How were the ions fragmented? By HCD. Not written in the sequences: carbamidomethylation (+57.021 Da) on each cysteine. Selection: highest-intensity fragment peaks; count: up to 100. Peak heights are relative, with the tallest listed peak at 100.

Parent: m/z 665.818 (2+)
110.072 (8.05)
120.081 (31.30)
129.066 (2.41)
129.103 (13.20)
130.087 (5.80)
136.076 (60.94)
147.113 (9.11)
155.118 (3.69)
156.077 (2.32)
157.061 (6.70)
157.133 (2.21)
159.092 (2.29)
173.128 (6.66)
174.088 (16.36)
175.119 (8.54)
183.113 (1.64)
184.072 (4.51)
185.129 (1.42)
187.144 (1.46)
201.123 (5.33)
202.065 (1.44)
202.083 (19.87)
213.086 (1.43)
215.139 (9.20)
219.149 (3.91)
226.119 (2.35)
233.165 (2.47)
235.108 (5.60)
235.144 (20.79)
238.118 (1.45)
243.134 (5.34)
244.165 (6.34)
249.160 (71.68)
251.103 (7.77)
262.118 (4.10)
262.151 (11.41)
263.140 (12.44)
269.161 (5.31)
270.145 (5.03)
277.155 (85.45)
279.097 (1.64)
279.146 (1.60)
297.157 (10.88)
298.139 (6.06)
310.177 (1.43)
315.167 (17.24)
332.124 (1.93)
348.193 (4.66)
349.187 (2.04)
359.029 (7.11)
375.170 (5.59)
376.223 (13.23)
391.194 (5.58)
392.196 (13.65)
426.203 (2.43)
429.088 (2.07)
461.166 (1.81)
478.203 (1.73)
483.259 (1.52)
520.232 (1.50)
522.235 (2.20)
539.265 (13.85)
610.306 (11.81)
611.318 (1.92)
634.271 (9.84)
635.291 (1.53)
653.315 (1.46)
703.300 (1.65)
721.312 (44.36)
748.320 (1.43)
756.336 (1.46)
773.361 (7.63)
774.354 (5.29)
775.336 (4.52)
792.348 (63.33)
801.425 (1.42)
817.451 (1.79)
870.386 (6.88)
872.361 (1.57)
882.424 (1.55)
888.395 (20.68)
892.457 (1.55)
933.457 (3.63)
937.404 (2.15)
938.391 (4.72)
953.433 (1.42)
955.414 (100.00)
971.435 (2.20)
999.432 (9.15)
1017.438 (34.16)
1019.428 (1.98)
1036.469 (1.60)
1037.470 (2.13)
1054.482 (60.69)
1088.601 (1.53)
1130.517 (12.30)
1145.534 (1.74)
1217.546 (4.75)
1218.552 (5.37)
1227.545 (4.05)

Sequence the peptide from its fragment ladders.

Taking the precursor at m/z 665.818 with its charge of 2+, we get a neutral mass of 1329.621 Da.

Starting from water plus a proton (19.018), the y series reads from the C-terminus:
y1 175.119: +156.101 = R
y2 262.151: +87.032 = S
y3 391.194: +129.043 = E
y4 520.232: +129.038 = E
y6 721.312: +201.080 = maybe N + S; order not shown
y7 792.348: +71.036 = A
y8 955.414: +163.066 = Y
y9 1054.482: +99.068 = V
y10 1217.546: +163.064 = Y
Whole peptide (MH+) minus the last y ion: 113.08 = L/I

Start at 1.007 (a proton) and follow the b series from the N-terminus:
b2 277.155: +276.148 = maybe L/I + Y; order not shown
b3 376.223: +99.068 = V

That gives LYVYA<201.080>EESR; these steps do not settle the rest. Any L could be I.

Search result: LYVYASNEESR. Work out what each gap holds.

201.080: SN, 201.075 by calculation
Calculated mass 1329.620 Da; observed 1329.621 Da.

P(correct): 99%
Assignments:
ion	m/z
y1	175.119
y2	262.151
y3	391.194
y4	520.232
y6	721.312
y7	792.348
y8	955.414
y9	1054.482
y10	1217.546
b2	277.155
b3	376.223
y6-18	703.300
y8-18	937.404
y8-17	938.391
y9-18	1036.469
a2	249.160
int. SN-28	174.088
int. SN-18	184.072
int. SN	202.083
int. YA	235.108
int. YV-28	235.144
int. YV	263.140
int. YVY	426.203
Imm-Y	136.076
y10 M+1	1218.552